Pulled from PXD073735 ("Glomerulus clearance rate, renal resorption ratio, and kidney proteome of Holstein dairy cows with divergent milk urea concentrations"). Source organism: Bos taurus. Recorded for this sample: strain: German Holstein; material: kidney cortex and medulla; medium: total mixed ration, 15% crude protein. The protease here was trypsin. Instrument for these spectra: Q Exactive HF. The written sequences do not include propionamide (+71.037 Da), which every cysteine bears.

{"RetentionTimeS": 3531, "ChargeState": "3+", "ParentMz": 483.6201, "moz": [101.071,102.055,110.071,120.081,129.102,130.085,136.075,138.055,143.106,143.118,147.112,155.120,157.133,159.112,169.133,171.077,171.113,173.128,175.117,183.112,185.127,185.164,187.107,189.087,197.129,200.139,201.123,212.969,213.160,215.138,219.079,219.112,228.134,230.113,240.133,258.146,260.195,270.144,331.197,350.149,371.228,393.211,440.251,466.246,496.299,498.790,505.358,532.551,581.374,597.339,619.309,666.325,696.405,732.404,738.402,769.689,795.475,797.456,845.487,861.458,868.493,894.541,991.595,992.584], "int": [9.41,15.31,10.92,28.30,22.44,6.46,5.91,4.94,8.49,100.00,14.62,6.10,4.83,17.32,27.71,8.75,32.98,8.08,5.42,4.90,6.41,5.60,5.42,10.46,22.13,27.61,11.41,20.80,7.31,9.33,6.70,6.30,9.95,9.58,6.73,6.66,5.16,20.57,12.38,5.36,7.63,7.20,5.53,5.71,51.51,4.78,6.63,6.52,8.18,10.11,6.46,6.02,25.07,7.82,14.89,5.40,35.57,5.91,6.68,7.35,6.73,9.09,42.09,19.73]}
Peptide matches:
#1 AVSTVPVVDALHLK	confident, 99%
Elemental formula: C66H113N17O19 | Monoisotopic mass: 1447.8399 Da | Share of listed intensity explained: 59% | Cleavages seen: 9 of 13 | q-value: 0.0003 | Protein: N(G),N(G)-dimethylarginine dimethylaminohydrolase 1 (DDAH1, P56965) | Position in protein: 162-175 | Protein's organism: Bos taurus
Explained peaks: y1 at 147.11 | y2 at 260.20 | y5 at 581.37 | y6 at 696.41 | y7 at 795.48 | y8 at 894.54 | y9 at 991.60 | y9^2 at 496.30 | b2 at 171.11 | b3 at 258.15 | b9 at 868.49 | y1-H2O at 129.10 | y1-NH3 at 130.09 | b3-H2O at 240.13 | b5-H2O at 440.25 | a2 at 143.12 | internal AL-CO at 157.13 | internal VS-CO at 159.11 | internal VP-CO at 169.13 | internal ST-H2O at 171.08 | internal TV-CO at 173.13 | internal TV-H2O at 183.11 | internal AL at 185.13 | internal VS at 187.11 | internal ST at 189.09 | internal VP at 197.13 | internal TV at 201.12 | H immonium at 110.07